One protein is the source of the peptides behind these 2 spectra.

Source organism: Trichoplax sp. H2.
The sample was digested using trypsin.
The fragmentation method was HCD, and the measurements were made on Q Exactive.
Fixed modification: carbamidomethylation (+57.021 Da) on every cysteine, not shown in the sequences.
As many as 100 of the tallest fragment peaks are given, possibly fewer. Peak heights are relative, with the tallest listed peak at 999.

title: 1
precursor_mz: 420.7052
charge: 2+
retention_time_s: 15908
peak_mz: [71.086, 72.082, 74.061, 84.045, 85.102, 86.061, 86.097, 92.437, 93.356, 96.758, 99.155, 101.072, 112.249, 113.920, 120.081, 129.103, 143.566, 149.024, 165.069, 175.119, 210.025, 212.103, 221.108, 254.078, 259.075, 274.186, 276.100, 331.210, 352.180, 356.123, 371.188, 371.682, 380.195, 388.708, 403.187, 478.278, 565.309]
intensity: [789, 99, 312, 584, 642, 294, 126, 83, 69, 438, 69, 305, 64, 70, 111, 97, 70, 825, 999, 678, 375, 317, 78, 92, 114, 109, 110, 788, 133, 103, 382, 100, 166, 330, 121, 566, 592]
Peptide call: M[Oxidation]QSFGVR
Match confidence: firm
Peak identities:
- imm(V), 72.08
- imm(Q-17), 84.05
- imm(Q), 101.07
- imm(F), 120.08
- y1, 175.12
- b2-64, 212.10
- b2-17, 259.08
- y2, 274.19
- b2, 276.10
- y3, 331.21
- p-64^2, 388.71
- y4, 478.28
- y5, 565.31

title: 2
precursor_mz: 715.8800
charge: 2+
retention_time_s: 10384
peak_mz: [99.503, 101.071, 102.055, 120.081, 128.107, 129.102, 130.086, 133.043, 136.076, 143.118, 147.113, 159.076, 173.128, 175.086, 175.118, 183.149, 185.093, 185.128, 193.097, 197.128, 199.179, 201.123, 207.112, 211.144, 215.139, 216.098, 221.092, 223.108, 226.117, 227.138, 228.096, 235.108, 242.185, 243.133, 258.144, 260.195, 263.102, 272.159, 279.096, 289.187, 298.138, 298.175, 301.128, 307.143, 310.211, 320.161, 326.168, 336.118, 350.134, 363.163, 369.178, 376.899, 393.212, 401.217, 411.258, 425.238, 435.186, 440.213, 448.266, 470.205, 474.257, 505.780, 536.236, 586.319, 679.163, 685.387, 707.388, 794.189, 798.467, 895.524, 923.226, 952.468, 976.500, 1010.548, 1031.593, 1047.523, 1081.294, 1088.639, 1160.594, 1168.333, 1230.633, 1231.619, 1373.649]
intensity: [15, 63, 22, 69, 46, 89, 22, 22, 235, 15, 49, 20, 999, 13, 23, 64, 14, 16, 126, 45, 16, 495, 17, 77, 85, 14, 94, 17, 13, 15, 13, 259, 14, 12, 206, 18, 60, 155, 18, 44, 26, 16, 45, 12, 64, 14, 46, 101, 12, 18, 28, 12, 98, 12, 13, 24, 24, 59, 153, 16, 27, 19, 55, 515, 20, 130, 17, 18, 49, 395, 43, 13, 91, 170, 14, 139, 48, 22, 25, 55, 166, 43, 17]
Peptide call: TVGYDPIVPAEAAK
Match confidence: firm
Peak identities:
- imm(E), 102.06
- y1-18, 129.10
- y1-17, 130.09
- imm(Y), 136.08
- y1, 147.11
- a2, 173.13
- int. PI-28, 183.15
- int. GY-28, 193.10
- int. VP, 197.13
- b2, 201.12
- int. PI, 211.14
- int. GY, 221.09
- b3, 258.14
- y3-17, 272.16
- int. YD, 279.10
- y3, 289.19
- int. PAE, 298.14
- int. PIV, 310.21
- int. VGY, 320.16
- int. DPI, 326.17
- int. GYD, 336.12
- int. PAEA, 369.18
- int. DPIV, 425.24
- int. VGYD, 435.19
- int. PAEAA, 440.21
- y9^2, 448.27
- y10^2, 505.78
- b5, 536.24
- y6, 586.32
- y7, 685.39
- y8, 798.47
- y9, 895.52
- y10, 1010.55
- y12, 1230.63

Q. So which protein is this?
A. D-3-phosphoglycerate dehydrogenase (TRIADDRAFT_37449, B3RTC6, Trichoplax adhaerens).

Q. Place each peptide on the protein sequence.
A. MQSFGVR (162-168), TVGYDPIVPAEAAK (169-182).

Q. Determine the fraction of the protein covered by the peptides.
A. Of the 520 residues in the protein, the peptides cover 21, or 4%.